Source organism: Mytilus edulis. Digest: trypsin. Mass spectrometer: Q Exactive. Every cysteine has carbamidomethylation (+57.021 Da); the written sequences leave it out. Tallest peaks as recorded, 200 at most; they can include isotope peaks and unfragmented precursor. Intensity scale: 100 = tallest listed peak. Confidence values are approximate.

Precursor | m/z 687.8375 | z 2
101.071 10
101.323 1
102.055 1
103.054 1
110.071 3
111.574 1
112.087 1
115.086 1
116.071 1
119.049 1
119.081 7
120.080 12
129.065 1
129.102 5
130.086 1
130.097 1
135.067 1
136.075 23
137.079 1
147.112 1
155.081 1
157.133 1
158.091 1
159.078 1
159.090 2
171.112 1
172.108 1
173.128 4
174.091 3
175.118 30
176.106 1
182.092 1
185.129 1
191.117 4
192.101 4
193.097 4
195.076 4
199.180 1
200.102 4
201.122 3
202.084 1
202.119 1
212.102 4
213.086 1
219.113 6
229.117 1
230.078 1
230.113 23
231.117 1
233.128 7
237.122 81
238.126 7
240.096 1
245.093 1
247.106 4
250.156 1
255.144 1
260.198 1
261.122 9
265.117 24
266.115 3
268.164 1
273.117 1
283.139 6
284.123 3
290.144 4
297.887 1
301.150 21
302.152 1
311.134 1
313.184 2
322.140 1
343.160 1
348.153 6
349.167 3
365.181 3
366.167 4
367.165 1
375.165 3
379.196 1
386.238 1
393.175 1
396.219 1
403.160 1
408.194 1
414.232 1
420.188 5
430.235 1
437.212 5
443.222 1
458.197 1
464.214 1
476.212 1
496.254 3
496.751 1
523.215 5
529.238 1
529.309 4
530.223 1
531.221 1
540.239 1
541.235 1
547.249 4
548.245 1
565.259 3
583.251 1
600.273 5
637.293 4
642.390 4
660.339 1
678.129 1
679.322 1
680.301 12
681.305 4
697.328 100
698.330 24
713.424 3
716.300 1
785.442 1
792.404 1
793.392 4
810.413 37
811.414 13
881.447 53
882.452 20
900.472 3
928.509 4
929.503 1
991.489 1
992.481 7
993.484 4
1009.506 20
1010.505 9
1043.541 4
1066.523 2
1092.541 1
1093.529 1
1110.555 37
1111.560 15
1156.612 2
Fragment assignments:
101.071,imm(Q)
112.087,imm(R-NH3)
120.080,imm(F)
136.075,imm(Y)
137.079,imm(Y) M+1
157.133,AL-CO internal
158.091,y1-NH3
172.108,QA-CO internal
175.118,y1
185.129,AL internal
200.102,QA internal
202.119,TQ-CO internal
212.102,TQ-H2O internal
230.113,TQ internal
231.117,TQ internal M+1
233.128,PY-CO internal
237.122,a2
238.126,a2 M+1
247.106,b2-H2O
261.122,PY internal
265.117,b2
273.117,y2-NH3
283.139,TQA-H2O internal
290.144,y2
301.150,TQA internal
302.152,TQA internal M+1
313.184,QAL internal
348.153,b3-H2O
349.167,y5++
366.167,b3
375.165,YTQ-H2O internal
393.175,YTQ internal
414.232,TQAL internal
420.188,y3-NH3
437.212,y3
464.214,YTQA internal
476.212,b4-H2O
496.254,y8-H2O++
523.215,PYFD internal
547.249,b5-H2O
565.259,b5
583.251,y4-NH3
600.273,y4
679.322,parent-NH3++
680.301,y5-NH3
681.305,y5-NH3 M+1
697.328,y5
698.330,y5 M+1
792.404,y6-H2O
793.392,y6-NH3
810.413,y6
811.414,y6 M+1
881.447,y7
882.452,y7 M+1
991.489,y8-H2O
992.481,y8-NH3
993.484,y8-NH3 M+1
1009.506,y8
1010.505,y8 M+1
1092.541,y9-H2O
1093.529,y9-NH3
1110.555,y9
1111.560,y9 M+1
Peptide call: TYTQALPYFDR
Est. probability: 99%
Modified residues: none | Theoretical neutral mass: 1373.6616 Da | Precursor mass error: -0.8 ppm | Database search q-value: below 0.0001